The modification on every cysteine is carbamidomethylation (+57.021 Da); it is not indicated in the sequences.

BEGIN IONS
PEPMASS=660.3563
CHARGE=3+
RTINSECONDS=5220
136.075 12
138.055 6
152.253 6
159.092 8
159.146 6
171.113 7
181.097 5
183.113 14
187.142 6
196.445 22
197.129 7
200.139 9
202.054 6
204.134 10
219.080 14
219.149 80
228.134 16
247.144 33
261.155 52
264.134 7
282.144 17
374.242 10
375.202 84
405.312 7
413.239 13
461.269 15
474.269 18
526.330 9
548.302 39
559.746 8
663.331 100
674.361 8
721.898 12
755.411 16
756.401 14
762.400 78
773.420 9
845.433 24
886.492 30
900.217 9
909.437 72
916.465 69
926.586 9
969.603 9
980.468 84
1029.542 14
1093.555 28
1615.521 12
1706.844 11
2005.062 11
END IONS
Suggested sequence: FVQVPTTLLAM[+15.9949]VDSSIGGK
Confidence: 99%
Modified residues: oxidation on M11 | Chemical formula: C88H147N21O28S | Theoretical neutral mass: 1978.0445 Da | Intensity explained: 80% | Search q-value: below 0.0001 | Protein: Pentafunctional AROM polypeptide (SMACR_02366, A0A8S8ZL03) | Protein positions: 133-151 | Measured neutral mass: 1978.047 Da | Order not fixed by the main ion series: F1-V2, P5-T7, G18-K19
Peak labels: 204.134 = y2 | 261.155 = y3 | 374.242 = y4 | 461.269 = y5 | 548.302 = y6 | 663.331 = y7 | 762.400 = y8 | 909.437 = y9 | 980.468 = y10 | 1093.555 = y11 | 247.144 = b2 | 375.202 = b3 | 474.269 = b4 | 773.420 = b7 | 886.492 = b8 | 845.433 = y9-CH4SO | 916.465 = y10-CH4SO | 755.411 = b7-H2O | 756.401 = b7-NH3 | 219.149 = a2 | 171.113 = int. IG | 197.129 = int. VP | 200.139 = int. VQ-CO | 219.080 = int. AM[+15.9949] | 228.134 = int. VQ | 413.239 = int. PTTL

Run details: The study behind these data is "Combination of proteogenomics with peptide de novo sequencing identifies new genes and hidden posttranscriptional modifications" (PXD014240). Sample organism: Sordaria macrospora. Sample details: strain: R19027 (wild type); genotype: wild type; genome: PRJNA391581; material: mycelium; time: 7 days; medium: BMM liquid medium; method: trypsin digestion, pH 8. Digestion enzyme: trypsin.